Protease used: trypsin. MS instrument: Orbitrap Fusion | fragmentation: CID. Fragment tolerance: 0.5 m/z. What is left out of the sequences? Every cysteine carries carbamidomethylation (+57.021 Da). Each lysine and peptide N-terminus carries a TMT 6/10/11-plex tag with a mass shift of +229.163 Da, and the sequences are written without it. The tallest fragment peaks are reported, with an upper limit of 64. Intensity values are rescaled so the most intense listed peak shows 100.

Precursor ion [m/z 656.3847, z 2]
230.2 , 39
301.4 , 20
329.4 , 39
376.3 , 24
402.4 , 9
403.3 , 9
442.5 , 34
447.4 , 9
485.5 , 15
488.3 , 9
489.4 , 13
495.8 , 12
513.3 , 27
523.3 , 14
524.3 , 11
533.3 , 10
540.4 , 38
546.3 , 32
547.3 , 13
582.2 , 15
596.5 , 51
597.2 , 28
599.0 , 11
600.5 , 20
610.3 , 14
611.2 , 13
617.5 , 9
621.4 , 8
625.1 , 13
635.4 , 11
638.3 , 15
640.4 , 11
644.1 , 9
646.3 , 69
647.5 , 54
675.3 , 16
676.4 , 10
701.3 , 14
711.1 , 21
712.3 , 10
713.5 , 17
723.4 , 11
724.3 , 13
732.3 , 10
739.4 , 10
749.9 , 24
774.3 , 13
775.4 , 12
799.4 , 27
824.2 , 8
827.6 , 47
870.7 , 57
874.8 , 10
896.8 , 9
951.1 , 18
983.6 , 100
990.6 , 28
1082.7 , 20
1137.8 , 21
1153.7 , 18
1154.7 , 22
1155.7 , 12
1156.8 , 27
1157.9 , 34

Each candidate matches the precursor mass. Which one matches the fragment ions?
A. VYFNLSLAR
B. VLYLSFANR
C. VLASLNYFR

The answer is C, VLASLNYFR. Matching b and y ions: 3 for A, 5 for B and 14 for C.

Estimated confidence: very high, 99%
Assigned peaks:
* 301.4 = a1
* 329.4 = b1
* 442.5 = b2
* 485.5 = a3 or y3
* 513.3 = b3
* 600.5 = b4
* 713.5 = b5
* 799.4 = y6
* 827.6 = b6
* 870.7 = y7
* 983.6 = y8
* 990.6 = b7
* 1137.8 = b8